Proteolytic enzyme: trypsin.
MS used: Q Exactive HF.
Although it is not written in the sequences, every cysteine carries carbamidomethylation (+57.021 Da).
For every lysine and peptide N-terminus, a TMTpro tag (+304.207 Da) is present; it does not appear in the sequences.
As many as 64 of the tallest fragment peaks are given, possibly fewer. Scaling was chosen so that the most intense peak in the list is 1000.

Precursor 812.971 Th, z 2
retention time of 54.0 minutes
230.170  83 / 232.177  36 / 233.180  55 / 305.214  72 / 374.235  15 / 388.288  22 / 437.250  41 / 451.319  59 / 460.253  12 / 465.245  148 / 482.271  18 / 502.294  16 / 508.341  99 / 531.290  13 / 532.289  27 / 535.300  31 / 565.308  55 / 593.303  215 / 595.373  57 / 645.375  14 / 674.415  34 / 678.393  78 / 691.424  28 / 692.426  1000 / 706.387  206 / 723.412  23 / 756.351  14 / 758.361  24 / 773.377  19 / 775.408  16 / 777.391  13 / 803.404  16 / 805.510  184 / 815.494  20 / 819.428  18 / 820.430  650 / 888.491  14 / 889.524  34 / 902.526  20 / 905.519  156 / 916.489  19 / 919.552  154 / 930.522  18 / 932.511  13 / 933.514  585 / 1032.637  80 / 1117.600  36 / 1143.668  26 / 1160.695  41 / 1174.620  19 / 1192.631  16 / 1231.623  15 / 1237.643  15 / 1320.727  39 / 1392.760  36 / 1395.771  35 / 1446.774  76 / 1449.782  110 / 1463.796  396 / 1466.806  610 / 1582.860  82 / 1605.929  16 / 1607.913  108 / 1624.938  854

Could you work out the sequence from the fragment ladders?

The 2+ precursor ion, m/z 812.971, has neutral mass 1623.927 Da.

The y series goes from the C-terminus, and its starting value is water plus a proton (19.018):
y1 451.319: +432.301 = K(+304.21)
y2 508.341: +57.022 = G
y3 595.373: +87.032 = S
y4 692.426: +97.053 = P
y5 805.510: +113.084 = L/I
y6 919.552: +114.042 = N
y7 1032.637: +113.085 = L/I
y8 1160.695: +128.058 = Q
Remainder from the last y ion to MH+: 464.24 = C(+57.02) with the terminal +304.21

The b-ion series, read from the N-terminus, with a start of 1.007 (one proton):
b1 465.245: +464.238 = C(+57.02) with the terminal +304.21
b2 593.303: +128.058 = Q
b3 706.387: +113.084 = L/I
b4 820.430: +114.043 = N
b5 933.514: +113.084 = L/I
b7 1117.600: +184.086 = possibly P + S (order not shown)
b8 1174.620: +57.020 = G
MH+ - H2O - last b ion: 432.30 = K(+304.21)

It matches CQLNLPSGK, which is 1623.926 Da by calculation. The ladders do not distinguish L from I.

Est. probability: 0.99
Annotated peaks:
mz,ion
305.214,tag ion
437.250,a1+
451.319,y1+
465.245,b1+
508.341,y2+
565.308,a2+
593.303,b2+
595.373,y3+
674.415,y4-H2O+
678.393,a3+
692.426,y4+
706.387,b3+
803.404,b4-NH3+
805.510,y5+
820.430,b4+
902.526,y6-NH3+
905.519,a5+
916.489,b5-NH3+
919.552,y6+
933.514,b5+
1032.637,y7+
1117.600,b7+
1143.668,y8-NH3+
1160.695,y8+
1174.620,b8+
1624.938,prec+